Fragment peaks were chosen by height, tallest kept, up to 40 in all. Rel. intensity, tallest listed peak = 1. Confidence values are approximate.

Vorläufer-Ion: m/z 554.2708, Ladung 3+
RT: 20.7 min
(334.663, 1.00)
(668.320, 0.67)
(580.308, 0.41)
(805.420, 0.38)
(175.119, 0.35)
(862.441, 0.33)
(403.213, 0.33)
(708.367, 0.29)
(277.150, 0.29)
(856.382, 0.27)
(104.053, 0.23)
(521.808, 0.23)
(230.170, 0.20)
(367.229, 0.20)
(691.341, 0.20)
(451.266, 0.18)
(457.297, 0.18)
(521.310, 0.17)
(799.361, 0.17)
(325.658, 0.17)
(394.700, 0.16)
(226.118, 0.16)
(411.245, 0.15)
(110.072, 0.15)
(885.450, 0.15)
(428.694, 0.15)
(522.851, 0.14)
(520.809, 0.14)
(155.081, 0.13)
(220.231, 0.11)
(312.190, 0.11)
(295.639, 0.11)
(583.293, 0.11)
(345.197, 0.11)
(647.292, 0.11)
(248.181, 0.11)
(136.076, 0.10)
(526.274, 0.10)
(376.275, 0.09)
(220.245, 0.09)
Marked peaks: y1+ 175.119, y3+ 451.266, y4+ 580.308, y5+ 708.367, y6+ 805.420, y6++ 403.213, y7+ 862.441, b1+ 367.229, b3++ 277.150, b4+ 668.320, b4++ 334.663, b5+ 799.361, b6+ 856.382, b6++ 428.694, y5-NH3+ 691.341, y6-NH3++ 394.700, b4-H2O++ 325.658, int. GP 155.081, int. PQ 226.118, imm. M 104.053, imm. H 110.072, imm. Y 136.076, cleaved tag 230.170
First choice: [TMT6plex]-HADDMGPQEYIR
How sure: 0.99
Competing matches: none found
PTMs: a TMT 6/10/11-plex tag on the N-terminus | Elemental formula: C68[13C]4H110N19[15N]O23S | Calculated mass: 1659.7878 Da | Precursor error: +1.7 ppm | Matched intensity: 75% | Bond coverage: 9 of 11

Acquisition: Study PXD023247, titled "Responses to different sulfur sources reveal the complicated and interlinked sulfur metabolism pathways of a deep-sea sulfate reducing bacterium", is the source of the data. Derived from Oceanidesulfovibrio marinus. Conditions of this sample: run type: fraction series; strain: CS1; material: cells. Proteins were digested with trypsin. The fragmentation method was HCD, and the measurements were made on Q Exactive Plus.